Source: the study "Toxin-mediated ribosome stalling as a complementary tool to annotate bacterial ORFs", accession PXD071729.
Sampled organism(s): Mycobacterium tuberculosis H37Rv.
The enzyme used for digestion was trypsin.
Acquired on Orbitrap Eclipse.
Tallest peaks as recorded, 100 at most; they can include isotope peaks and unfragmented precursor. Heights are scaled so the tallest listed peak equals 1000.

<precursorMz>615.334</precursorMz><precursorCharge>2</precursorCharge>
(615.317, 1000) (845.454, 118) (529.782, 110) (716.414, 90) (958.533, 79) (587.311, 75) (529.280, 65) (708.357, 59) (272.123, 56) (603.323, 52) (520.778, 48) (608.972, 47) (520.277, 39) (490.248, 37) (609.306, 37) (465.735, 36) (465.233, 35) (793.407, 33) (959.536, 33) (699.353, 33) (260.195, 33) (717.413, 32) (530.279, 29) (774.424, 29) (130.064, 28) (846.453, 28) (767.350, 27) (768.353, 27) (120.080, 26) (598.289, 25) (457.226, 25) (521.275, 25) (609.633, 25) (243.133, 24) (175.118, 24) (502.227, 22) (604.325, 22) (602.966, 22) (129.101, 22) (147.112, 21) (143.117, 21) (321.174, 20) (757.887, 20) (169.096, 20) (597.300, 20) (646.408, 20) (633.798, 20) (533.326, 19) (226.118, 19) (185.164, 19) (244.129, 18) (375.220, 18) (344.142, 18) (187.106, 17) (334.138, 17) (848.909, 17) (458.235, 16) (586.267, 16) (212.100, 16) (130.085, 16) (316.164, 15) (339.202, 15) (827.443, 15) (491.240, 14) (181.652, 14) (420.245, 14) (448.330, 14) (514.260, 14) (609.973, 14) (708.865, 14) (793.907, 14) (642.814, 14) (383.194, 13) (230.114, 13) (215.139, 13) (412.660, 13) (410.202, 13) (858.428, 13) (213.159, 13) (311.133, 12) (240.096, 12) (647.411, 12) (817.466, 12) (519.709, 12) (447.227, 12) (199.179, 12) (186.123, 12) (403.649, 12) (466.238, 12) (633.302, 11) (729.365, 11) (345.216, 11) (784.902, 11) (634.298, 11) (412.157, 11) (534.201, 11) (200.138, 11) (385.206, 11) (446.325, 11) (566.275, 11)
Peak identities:
- y1, 147.112
- y2, 260.195
- y3, 375.220
- y4, 490.248
- y5, 603.323
- y6, 716.414
- y7, 845.454
- y8, 958.533
- b3, 272.123
- b4, 385.206
- y1-H2O, 129.101
- y1-NH3, 130.085
- y7-H2O, 827.443
- a3, 244.129
- int(IDD), 344.142
- int(DVLE), 457.226
- y5 iso1, 604.325
- y6 iso1, 717.413
- y7 iso1, 846.453
- y8 iso1, 959.536
Candidate peptides:
1. GDVLELIDDIK (99%)
Modifications: none | Molecular formula: C54H92N12O20 | Theoretical neutral mass: 1228.6551 Da | Explained intensity: 21% | Backbone bonds with an ion: 8 of 10 | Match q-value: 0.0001 | Source protein: Uncharacterized protein Rv2927c (Rv2927c, P9WL15) | Protein positions: 32-42 | Stretches of unproven order: G1-V3